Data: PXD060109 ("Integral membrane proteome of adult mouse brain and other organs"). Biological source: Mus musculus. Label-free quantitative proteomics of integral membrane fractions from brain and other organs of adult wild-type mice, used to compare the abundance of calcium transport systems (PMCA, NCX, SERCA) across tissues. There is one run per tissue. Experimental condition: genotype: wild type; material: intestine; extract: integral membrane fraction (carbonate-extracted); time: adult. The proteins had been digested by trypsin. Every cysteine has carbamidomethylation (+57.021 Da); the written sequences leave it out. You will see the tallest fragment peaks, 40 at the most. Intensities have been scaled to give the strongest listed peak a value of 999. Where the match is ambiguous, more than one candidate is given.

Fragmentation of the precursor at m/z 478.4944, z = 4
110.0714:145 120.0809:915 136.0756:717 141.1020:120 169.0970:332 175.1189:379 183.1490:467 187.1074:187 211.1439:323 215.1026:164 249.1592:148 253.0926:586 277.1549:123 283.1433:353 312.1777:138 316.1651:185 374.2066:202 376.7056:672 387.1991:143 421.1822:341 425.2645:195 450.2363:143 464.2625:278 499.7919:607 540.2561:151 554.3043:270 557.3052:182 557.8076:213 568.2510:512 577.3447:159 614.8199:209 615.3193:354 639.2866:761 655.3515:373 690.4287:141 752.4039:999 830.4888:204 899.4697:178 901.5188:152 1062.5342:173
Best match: DHPAFAPLYFPTELHR, high
Theoretical neutral mass: 1909.9475 Da
Precursor mass error: +0.5 ppm
Cleavages seen: 12 of 15
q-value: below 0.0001
Protein match: Heme oxygenase 2 (Hmox2, O70252)
Species: Mus musculus
Measured neutral mass: 1909.948 Da
Residues whose order the peaks leave open: D1-H2, P3-A4, P7-L8
Assignments: 175.1189 y(1)+; 312.1777 y(2)+; 425.2645 y(3)+; 554.3043 y(4)+; 655.3515 y(5)+; 752.4039 y(6)+; 376.7056 y(6)++; 899.4697 y(7)+; 450.2363 y(7)++; 1062.5342 y(8)+; 253.0926 b(2)+; 421.1822 b(4)+; 568.2510 b(5)+; 639.2866 b(6)+; 540.2561 a(5)+; 141.1020 int(PA-CO); 169.0970 int(PA); 183.1490 int(PL-CO); 211.1439 int(PL); 249.1592 int(LY-CO); 277.1549 int(LY); 316.1651 int(PAF); 374.2066 int(PLY); 387.1991 int(PAFA); 110.0714 imm H; 120.0809 imm F; 136.0756 imm Y